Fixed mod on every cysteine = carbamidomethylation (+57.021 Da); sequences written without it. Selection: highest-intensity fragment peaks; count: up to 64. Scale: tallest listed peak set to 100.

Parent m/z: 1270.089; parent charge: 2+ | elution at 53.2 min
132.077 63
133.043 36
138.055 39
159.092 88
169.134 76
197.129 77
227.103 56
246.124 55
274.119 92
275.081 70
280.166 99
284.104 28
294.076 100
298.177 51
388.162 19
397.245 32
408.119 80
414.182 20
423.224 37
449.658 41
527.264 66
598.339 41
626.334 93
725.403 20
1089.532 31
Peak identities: 294.08: y2 | 408.12: y3 | 197.13: b2 | 626.33: b6 | 725.40: b7 | 1089.53: b10 | 169.13: a2 | 598.34: a6 | 227.10: int(PE) | 246.12: int(SW-CO) | 274.12: int(SW) | 275.08: int(NC) | 280.17: int(PVT-H2O) | 298.18: int(PVT) | 388.16: int(SWN) | 397.25: int(PVTV) | 414.18: int(PVGC) | 423.22: int(PEPV) | 527.26: int(PVGCL) | 133.04: immonium C(cam) | 159.09: immonium W
Candidates, best first: {"VPVGCLVSNYFPEPVTVSWNCD": 0.90}
Modifications: only the fixed ones; Chemical formula: C114H167N27O35S2; Share of listed intensity explained: 88%; Bond coverage: 6 of 21; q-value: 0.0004; Organism: Equus caballus; Observed mass: 2538.163 Da; Termini: one end was not made by the enzyme

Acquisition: The material is from Equus caballus. Sample conditions: material: synovial fluid; extract: native (no depletion). Proteins were subjected to digestion with trypsin. The mass spectrometer used for acquisition was Q Exactive.